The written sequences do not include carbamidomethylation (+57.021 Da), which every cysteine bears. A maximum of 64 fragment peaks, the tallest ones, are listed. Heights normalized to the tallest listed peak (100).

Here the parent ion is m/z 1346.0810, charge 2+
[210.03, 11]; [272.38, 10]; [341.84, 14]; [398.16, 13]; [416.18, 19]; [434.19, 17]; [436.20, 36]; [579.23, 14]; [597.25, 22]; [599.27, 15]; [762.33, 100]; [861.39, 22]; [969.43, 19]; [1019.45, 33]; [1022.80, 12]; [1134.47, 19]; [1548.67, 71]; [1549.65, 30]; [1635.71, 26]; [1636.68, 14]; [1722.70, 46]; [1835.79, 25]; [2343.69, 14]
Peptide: SSSATYMQLSTP[Oxidation]TSEDSAVYYCAR (speculative, 30%); something unlisted (fair, 70%)
Measured neutral mass: 2690.147 Da
Fragment annotation: {"1722.70": "y15", "1635.71": "y14", "1835.79": "y16", "597.25": "b6", "416.18": "b5-H2O", "969.43": "b9", "434.19": "b5", "579.23": "b6-H2O"}

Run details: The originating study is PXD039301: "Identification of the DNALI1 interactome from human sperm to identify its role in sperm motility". The sample under study is from Homo sapiens. The study asks which proteins interact with the inner dynein arm light intermediate chain DNALI1 in human sperm, to explain its role in sperm motility and asthenospermia. DNALI1 was immunoprecipitated from sperm of fertile men and compared with IgG control pull-downs, in triplicate. Sperm lysed in RIPA buffer, immunoprecipitated with anti-DNALI1 or IgG on protein A/G beads, separated by SDS-PAGE, silver stained, in-gel trypsin digested; nanoLC C18 95-min gradient, Orbitrap HCD DDA. Conditions of this sample: material: sperm; treatment: anti-DNALI1 immunoprecipitation; extract: immunoprecipitate, in-gel digest. Enzyme: trypsin. Instrument used: Orbitrap Fusion. Note that fragments of known charge are reported as if singly charged.